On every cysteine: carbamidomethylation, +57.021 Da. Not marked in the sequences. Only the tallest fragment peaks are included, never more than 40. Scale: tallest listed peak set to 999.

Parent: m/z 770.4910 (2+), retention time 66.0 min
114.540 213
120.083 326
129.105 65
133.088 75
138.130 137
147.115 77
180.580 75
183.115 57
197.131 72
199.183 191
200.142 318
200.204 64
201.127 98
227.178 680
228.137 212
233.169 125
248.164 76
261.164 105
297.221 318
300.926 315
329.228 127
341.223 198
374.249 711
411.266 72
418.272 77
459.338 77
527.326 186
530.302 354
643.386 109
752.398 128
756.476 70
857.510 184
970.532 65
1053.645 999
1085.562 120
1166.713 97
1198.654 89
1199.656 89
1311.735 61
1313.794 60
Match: LLFLPVTILPTGQK 0.99
Modifications: none | Error: +15.5 ppm | Taxon: Carnobacterium maltaromaticum | Neutral mass: 1538.967 Da
Matched peaks: {"147.115": "y1", "530.302": "y5", "643.386": "y6", "756.476": "y7", "857.510": "y8", "1053.645": "y10", "527.326": "y10++", "1313.794": "y12", "227.178": "b2", "374.249": "b3", "129.105": "y1-H2O", "199.183": "a2", "183.115": "internal-VT-H2O", "197.131": "internal-PV", "201.127": "internal-VT", "233.169": "internal-LF-CO", "261.164": "internal-LF", "411.266": "internal-LPVT", "120.083": "imm. F"}

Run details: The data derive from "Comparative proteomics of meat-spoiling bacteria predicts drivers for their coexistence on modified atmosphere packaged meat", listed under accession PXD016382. Conditions of this sample: material: bacterial cells; medium: meat simulation medium; time: exponential growth phase. The peptides result from digestion with trypsin. The peptide ions were fragmented by HCD; the mass spectrometer was Q Exactive HF-X.